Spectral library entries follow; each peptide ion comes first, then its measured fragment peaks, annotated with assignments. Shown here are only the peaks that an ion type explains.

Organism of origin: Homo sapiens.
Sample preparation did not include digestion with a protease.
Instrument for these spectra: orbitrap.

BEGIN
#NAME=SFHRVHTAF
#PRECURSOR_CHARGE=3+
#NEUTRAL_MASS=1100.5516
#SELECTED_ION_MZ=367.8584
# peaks
[110.072, 304] [immonium H]
[120.081, 999] [immonium F]
[166.086, 546] [y1+]
[207.113, 381] [a2+]
[235.107, 51] [b2+]
[237.123, 45] [y2+]
[239.114, 162] [int HT]
[528.266, 81] [b4+]
[540.304, 92] [int FHRV]
[627.334, 73] [b5+]
[736.399, 564] [a6+]
[764.394, 548] [b6+]
[837.448, 103] [a7+]
[847.431, 692] [b7-H2O+]
[865.443, 161] [b7+]
[867.454, 38] [y7+]
[918.468, 55] [b8-H2O+]
[936.479, 60] [b8+]
END
Probability: 99%

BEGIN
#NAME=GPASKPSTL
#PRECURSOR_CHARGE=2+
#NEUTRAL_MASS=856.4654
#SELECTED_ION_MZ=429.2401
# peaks
[60.045, 85] [immonium S]
[70.066, 771] [immonium P]
[74.061, 65] [immonium T]
[84.082, 245] [immonium K-NH3]
[86.097, 514] [immonium L/I]
[127.087, 999] [a2+]
[132.102, 328] [y1+]
[141.102, 56] [int PA-CO]
[155.082, 658] [b2+]
[157.098, 52] [int PS-CO]
[169.097, 70] [int PA]
[185.092, 63] [int PS]
[215.139, 86] [y2-H2O+]
[226.119, 117] [b3+]
[233.150, 118] [y2+]
[268.130, 28] [int PST-H2O]
[286.141, 26] [int PST]
[287.171, 23] [int ASK]
[399.225, 33] [y4-H2O+]
[417.235, 436] [y4+]
[545.330, 81] [y5+]
[632.362, 246] [y6+]
[703.402, 300] [y7+]
[800.452, 542] [y8+]
END
Probability: 99%

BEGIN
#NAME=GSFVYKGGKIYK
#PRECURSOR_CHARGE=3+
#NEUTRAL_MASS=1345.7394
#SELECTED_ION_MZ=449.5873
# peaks
[117.066, 146] [a2+]
[120.081, 737] [immonium F]
[127.051, 31] [b2-H2O+]
[129.103, 633] [y1-H2O+]
[130.086, 33] [y1-NH3+]
[136.076, 285] [immonium Y]
[145.061, 146] [b2+]
[147.113, 103] [y1+]
[219.150, 203] [int FV-CO]
[247.144, 103] [int FV]
[274.119, 128] [b3-H2O+]
[292.166, 113] [y2-H2O+]
[310.178, 103] [y2+]
[397.250, 142] [y7++]
[443.584, 39] [p-H2O+++]
[665.400, 381] [y6+]
[793.493, 261] [y7+]
[956.557, 999] [y8+]
[1055.627, 524] [y9+]
[1202.691, 400] [y10+]
END
Probability: 99%